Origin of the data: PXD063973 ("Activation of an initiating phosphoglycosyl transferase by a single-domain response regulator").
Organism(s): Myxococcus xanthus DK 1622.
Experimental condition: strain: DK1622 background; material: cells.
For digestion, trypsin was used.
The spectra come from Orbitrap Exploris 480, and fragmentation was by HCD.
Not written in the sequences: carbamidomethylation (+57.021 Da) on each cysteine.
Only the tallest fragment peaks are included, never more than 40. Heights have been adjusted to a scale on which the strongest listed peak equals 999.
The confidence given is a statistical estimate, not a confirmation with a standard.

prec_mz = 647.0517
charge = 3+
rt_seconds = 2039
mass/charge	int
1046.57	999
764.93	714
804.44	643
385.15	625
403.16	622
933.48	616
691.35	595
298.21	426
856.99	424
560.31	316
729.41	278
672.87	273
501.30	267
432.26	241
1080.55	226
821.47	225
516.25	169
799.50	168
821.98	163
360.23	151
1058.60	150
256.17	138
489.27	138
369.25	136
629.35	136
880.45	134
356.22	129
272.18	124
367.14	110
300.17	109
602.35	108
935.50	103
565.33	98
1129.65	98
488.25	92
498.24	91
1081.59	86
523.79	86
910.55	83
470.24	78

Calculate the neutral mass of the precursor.
It is 1938.133 Da, since (m/z − 1.00728) × 3 gives that value.

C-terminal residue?
Lysine (K).

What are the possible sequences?
LLAIALSQAMQGLKPVASK
Estimated probability: 0.99

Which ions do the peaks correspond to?
501.30  y5
799.50  y8
1058.60  y10
1129.65  y11
565.33  y11²⁺
629.35  y12²⁺
672.87  y13²⁺
729.41  y14²⁺
764.93  y15²⁺
821.47  y16²⁺
856.99  y17²⁺
298.21  b3
910.55  y9-NH3
256.17  AIA internal
369.25  LAIA internal

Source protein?
Polyketide synthase type I (MXAN_3462, Q1D6R4), residues 628 to 646.

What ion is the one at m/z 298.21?
Peak m/z 298.21 -> b3: the first 3 residues (LLA), charge 1+.

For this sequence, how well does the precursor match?
Theory gives m/z 647.0518; the error is then -0.2 ppm.